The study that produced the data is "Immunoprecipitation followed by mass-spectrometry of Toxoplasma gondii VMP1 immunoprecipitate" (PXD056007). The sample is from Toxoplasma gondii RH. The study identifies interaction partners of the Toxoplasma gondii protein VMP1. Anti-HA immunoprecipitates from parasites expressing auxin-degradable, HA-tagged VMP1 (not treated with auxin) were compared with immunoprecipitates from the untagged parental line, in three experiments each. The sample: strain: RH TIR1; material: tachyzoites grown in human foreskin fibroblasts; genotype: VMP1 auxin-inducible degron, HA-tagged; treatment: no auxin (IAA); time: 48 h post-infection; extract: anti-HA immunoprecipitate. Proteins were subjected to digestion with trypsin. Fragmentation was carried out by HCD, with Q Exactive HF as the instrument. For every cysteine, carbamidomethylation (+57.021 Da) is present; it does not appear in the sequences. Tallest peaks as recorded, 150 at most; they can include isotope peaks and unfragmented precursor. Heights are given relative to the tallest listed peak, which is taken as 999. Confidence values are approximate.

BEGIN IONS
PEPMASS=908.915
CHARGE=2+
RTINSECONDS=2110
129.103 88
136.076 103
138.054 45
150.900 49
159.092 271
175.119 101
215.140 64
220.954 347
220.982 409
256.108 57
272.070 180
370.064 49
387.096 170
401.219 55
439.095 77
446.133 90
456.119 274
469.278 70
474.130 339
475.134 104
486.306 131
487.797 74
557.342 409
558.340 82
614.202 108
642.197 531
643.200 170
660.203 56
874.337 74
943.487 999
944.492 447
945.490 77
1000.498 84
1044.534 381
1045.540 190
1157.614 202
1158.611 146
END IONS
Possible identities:
  CQ(-17.03)DSWLTPSSDAPTIR [0.75]
Precursor neutral mass: 1815.815 Da
Assignments:
159.09  imm(W)
175.12  y1
215.14  int. LT
272.07  b2
387.10  b3
401.22  int. WLT
446.13  a4
456.12  b4-H2O
469.28  y4-NH3
474.13  b4
475.13  b4 iso1
486.31  y4
557.34  y5
558.34  y5 iso1
642.20  b5-H2O
643.20  b5-H2O iso1
660.20  b5
874.34  b7
943.49  y9
944.49  y9 iso1
945.49  y9 iso2
1044.53  y10
1045.54  y10 iso1
1157.61  y11
1158.61  y11 iso1